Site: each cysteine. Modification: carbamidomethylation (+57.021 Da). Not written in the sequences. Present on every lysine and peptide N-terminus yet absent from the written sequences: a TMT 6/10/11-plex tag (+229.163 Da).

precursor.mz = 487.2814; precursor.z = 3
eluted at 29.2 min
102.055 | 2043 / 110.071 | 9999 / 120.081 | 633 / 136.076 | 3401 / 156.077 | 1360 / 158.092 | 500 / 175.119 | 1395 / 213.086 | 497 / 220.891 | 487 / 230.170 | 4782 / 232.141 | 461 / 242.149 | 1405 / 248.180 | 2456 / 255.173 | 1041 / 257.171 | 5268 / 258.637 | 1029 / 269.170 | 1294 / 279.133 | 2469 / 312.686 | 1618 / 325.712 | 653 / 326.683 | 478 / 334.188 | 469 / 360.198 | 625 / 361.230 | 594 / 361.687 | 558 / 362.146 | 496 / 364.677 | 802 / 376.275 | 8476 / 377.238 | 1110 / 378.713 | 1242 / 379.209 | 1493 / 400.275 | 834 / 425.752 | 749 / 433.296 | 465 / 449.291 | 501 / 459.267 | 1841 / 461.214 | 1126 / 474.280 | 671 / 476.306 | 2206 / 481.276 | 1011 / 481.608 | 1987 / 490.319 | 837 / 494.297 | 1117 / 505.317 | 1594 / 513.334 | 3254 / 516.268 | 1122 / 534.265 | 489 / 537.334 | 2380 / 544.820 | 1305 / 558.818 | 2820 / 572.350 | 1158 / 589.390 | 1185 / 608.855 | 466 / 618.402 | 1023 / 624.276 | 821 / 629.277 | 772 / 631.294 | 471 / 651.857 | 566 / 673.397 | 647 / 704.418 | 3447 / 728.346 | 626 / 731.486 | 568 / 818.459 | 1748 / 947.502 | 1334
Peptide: FVLDNEHK (secure, 99%)
Calculated monoisotopic mass: 1458.8237 Da
Share of listed intensity explained: 51%
Backbone bonds with an ion: 7 of 7
Protein: Glycine betaine/L-proline ABC transporter ATP-binding protein (DQK91_00750, A0A6P1ZPP9)
Position in protein: 309-316
Taxon: Oceanidesulfovibrio marinus
Neutral mass: 1458.822 Da
Labelled peaks:
102.055 | 2043 [E immonium] / 110.071 | 9999 [H immonium] / 120.081 | 633 [F immonium] / 136.076 | 3401 [unassigned] / 156.077 | 1360 [unassigned] / 158.092 | 500 [unassigned] / 175.119 | 1395 [unassigned] / 213.086 | 497 [unassigned] / 220.891 | 487 [unassigned] / 230.170 | 4782 [tag ion] / 232.141 | 461 [unassigned] / 242.149 | 1405 [unassigned] / 248.180 | 2456 [unassigned] / 255.173 | 1041 [unassigned] / 257.171 | 5268 [y2++] / 258.637 | 1029 [unassigned] / 269.170 | 1294 [unassigned] / 279.133 | 2469 [unassigned] / 312.686 | 1618 [y3-H2O++] / 325.712 | 653 [unassigned] / 326.683 | 478 [unassigned] / 334.188 | 469 [unassigned] / 360.198 | 625 [unassigned] / 361.230 | 594 [unassigned] / 361.687 | 558 [unassigned] / 362.146 | 496 [unassigned] / 364.677 | 802 [unassigned] / 376.275 | 8476 [y1+] / 377.238 | 1110 [b1+] / 378.713 | 1242 [y4++] / 379.209 | 1493 [unassigned] / 400.275 | 834 [unassigned] / 425.752 | 749 [unassigned] / 433.296 | 465 [unassigned] / 449.291 | 501 [unassigned] / 459.267 | 1841 [unassigned] / 461.214 | 1126 [unassigned] / 474.280 | 671 [unassigned] / 476.306 | 2206 [b2+] / 481.276 | 1011 [precursor-H2O+++] / 481.608 | 1987 [precursor-NH3+++] / 490.319 | 837 [unassigned] / 494.297 | 1117 [unassigned] / 505.317 | 1594 [unassigned] / 513.334 | 3254 [y2+] / 516.268 | 1122 [unassigned] / 534.265 | 489 [unassigned] / 537.334 | 2380 [unassigned] / 544.820 | 1305 [unassigned] / 558.818 | 2820 [unassigned] / 572.350 | 1158 [unassigned] / 589.390 | 1185 [b3+] / 608.855 | 466 [unassigned] / 618.402 | 1023 [unassigned] / 624.276 | 821 [unassigned] / 629.277 | 772 [unassigned] / 631.294 | 471 [unassigned] / 651.857 | 566 [unassigned] / 673.397 | 647 [unassigned] / 704.418 | 3447 [b4+] / 728.346 | 626 [unassigned] / 731.486 | 568 [unassigned] / 818.459 | 1748 [b5+] / 947.502 | 1334 [b6+]

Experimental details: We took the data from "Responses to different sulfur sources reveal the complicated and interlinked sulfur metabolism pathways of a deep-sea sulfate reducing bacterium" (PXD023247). The analysed material came from Oceanidesulfovibrio marinus. Sample details: run type: fraction series; strain: CS1; material: cells. Proteins were cut into peptides with trypsin. The spectra come from Q Exactive Plus, and fragmentation was by HCD.